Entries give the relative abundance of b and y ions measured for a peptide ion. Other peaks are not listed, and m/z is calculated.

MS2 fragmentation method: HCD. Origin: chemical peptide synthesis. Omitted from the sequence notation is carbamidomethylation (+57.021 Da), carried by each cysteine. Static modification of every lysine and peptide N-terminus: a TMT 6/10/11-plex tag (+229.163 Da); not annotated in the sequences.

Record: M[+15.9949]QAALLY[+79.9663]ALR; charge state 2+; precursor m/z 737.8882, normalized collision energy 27
175.12 100 y1
288.20 11 y2
359.24 16 y3
377.21 41 b1
505.26 20 b2
576.30 16 b3
602.27 14 y4
647.34 21 b4
715.35 22 y5
760.42 29 b5
828.44 30 y6
873.51 18 b6
899.48 25 y7
970.51 22 y8
1187.57 11 b8
1300.66 24 b9

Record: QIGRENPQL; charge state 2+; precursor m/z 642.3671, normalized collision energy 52
132.10 4 y1
260.16 6 y2
342.72 8 b4 2+
357.21 16 y3
358.23 100 b1
407.24 1 b5 2+
464.26 2 b6 2+
471.31 29 b2
528.33 19 b3
813.42 4 y7
926.51 1 y8
927.52 1 b6

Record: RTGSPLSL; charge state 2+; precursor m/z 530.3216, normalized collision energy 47
132.10 88 y1
219.13 74 y2
316.19 91 b4 2+
364.72 100 b5 2+
386.27 25 b1
421.26 34 b6 2+
429.27 9 y4
464.77 16 b7 2+
487.32 10 b2
544.34 19 b3
631.37 40 b4
728.43 22 b5
841.51 7 b6

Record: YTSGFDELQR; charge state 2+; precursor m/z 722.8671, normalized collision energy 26
175.12 40 y1
393.23 40 b1
416.26 20 y3
545.30 100 y4
900.43 100 b6
1029.47 40 b7
1052.50 40 y9
1142.56 20 b8
1270.62 20 b9

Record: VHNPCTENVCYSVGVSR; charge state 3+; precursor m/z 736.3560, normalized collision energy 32
175.12 23 y1
233.65 15 b2 2+
262.15 9 y2
290.67 72 b3 2+
329.24 48 b1
339.20 19 b4 2+
361.22 3 y3
418.24 24 y4
419.22 9 b5 2+
466.30 75 b2
469.74 3 b6 2+
517.31 13 y5
534.26 7 b7 2+
580.34 100 b3
591.28 7 b8 2+
604.34 31 y6
640.82 3 b9 2+
677.39 4 b4
767.40 29 y7
837.42 5 b5
927.44 47 y8
1026.50 14 y9
1067.51 3 b7
1140.55 15 y10
1181.56 5 b8
1269.59 6 y11
1370.64 7 y12
1530.67 2 y13
1627.72 1 y14

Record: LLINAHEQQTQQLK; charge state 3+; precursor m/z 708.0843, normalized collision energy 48
343.25 76 b1
376.28 56 y1
423.77 11 y5 2+
446.28 10 b6 2+
456.34 97 b2
489.36 27 y2
510.81 8 b7 2+
551.82 1 y7 2+
569.42 58 b3
574.83 4 b8 2+
617.42 11 y3
683.47 100 b4
745.48 5 y4
754.50 54 b5
846.52 5 y5
891.56 3 b6

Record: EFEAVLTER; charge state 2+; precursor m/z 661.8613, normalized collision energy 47
175.12 89 y1
304.16 10 y2
359.21 51 b1
405.21 8 y3
506.28 28 b2
518.29 7 y4
617.36 4 y5
635.32 100 b3
688.40 13 y6
706.36 84 b4
805.43 20 b5
817.44 3 y7
918.51 2 b6
964.51 5 y8

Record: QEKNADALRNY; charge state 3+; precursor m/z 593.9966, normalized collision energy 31
572.82 100 b6 2+
608.34 40 b7 2+
636.35 40 y5
647.36 10 y9 2+
664.88 20 b8 2+
711.88 10 y10 2+

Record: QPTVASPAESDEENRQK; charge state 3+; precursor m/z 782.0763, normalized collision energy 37
330.72 2 y3 2+
358.23 100 b1
376.28 13 y1
387.74 14 y4 2+
452.26 6 y5 2+
455.28 2 b2
504.33 11 y2
516.79 34 y6 2+
556.33 11 b3
574.30 2 y7 2+
617.81 13 y8 2+
655.40 15 b4
682.34 2 y9 2+
717.85 1 y10 2+
726.43 15 b5
766.38 19 y11 2+
774.48 5 y4
809.90 11 y12 2+
813.47 17 b6
845.42 10 y13 2+
894.95 6 y14 2+
903.52 3 y5
920.95 2 b15 2+
945.47 5 y15 2+
981.56 2 b8
984.98 5 b16 2+
994.00 39 y16 2+
1032.56 7 y6
1110.60 3 b9
1147.59 2 y7
1234.62 6 y8
1312.66 4 b11
1363.67 2 y9
1434.70 2 y10
1531.76 14 y11
1618.79 4 y12
1689.82 3 y13

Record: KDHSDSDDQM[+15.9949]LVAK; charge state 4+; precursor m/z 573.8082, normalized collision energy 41
347.86 4 b5 3+
351.73 28 b2 2+
376.28 38 y1
376.87 4 b6 3+
415.22 11 b7 3+
420.26 11 b3 2+
447.31 100 y2
453.56 29 b8 3+
463.78 5 b4 2+
496.24 8 b9 3+
521.29 33 b5 2+
546.38 45 y3
564.81 6 b6 2+
587.43 2 b1
622.32 28 b7 2+
626.33 1 y9 2+
659.47 14 y4
679.83 85 b8 2+
702.46 10 b2
743.86 51 b9 2+
817.38 6 b10 2+

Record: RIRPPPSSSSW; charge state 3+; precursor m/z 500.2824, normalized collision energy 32
205.10 54 y1
292.13 27 y2
328.23 4 b3 2+
386.27 2 b1
473.81 2 b6 2+
517.33 10 b7 2+
560.84 23 b8 2+
604.36 62 b9 2+
647.88 100 b10 2+
655.46 5 b3
844.38 3 y8